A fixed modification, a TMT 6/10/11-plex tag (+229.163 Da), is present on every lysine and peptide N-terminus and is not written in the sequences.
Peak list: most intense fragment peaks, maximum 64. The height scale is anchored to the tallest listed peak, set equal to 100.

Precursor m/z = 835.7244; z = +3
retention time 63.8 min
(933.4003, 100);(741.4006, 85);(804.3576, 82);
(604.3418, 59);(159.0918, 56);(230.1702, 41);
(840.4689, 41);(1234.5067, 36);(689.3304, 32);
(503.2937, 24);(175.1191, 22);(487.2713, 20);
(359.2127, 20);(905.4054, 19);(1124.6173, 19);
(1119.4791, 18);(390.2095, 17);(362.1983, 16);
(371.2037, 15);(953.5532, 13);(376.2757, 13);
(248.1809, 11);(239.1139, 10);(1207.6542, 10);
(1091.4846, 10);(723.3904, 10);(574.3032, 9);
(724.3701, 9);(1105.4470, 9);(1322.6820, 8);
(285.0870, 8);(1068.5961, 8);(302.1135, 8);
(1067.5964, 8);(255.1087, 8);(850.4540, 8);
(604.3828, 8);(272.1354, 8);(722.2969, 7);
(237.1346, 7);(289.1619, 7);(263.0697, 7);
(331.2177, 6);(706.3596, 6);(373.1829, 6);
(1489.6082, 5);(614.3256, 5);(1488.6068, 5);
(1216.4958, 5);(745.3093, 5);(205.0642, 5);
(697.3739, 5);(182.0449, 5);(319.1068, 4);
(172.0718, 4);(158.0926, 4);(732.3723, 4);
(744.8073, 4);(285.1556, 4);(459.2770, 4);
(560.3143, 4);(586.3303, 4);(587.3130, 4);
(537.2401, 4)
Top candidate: EQSDDEWDM[Oxidation]GNLVHTLTNR
Assignment confidence: 99%
Elemental formula: C101[13C]4H162N29[15N]O39S; Precursor mass error: +2.9 ppm; Bonds covered: 18 of 18
Peak assignments: b6+ at 933.4003, y6+ at 741.4006, b5+ at 804.3576, y5+ at 604.3418, Imm-W at 159.0918, tag ion at 230.1702, y7+ at 840.4689, b8+ at 1234.5067, b4+ at 689.3304, y4+ at 503.2937, y1+ at 175.1191, b2+ at 487.2713, b1+ at 359.2127, a6+ at 905.4054, y10+ at 1124.6173, b7+ at 1119.4791, y3+ at 390.2095, y6-H2O++ at 362.1983, y6++ at 371.2037, y8+ at 953.5532, HT internal at 239.1139, y11-CH4SO+ at 1207.6542, a7+ at 1091.4846, y6-H2O+ at 723.3904, b3+ at 574.3032, y6-NH3+ at 724.3701, y12-CH4SO+ at 1322.6820, y9+ isotope at 1068.5961, WD internal at 302.1135, y9+ at 1067.5964, y2-NH3+ at 272.1354, VH internal at 237.1346, y2+ at 289.1619, DM[Oxidation] internal at 263.0697, a1+ at 331.2177, y3-NH3+ at 373.1829, b11-CH4SO+ isotope at 1489.6082, b11-CH4SO+ at 1488.6068, b8-H2O+ at 1216.4958, M[Oxidation]G internal at 205.0642, M[Oxidation]GN internal at 319.1068, GN internal at 172.0718, y1-NH3+ at 158.0926, GNL internal at 285.1556, a2+ at 459.2770, y5-H2O+ at 586.3303, y5-NH3+ at 587.3130

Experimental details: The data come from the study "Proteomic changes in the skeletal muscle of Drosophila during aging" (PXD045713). The sample is from Drosophila melanogaster. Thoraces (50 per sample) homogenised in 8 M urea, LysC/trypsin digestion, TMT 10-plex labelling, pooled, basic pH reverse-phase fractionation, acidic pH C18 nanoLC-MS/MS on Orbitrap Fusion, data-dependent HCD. The sample was digested using trypsin. Which instrument and fragmentation? Orbitrap Fusion and HCD.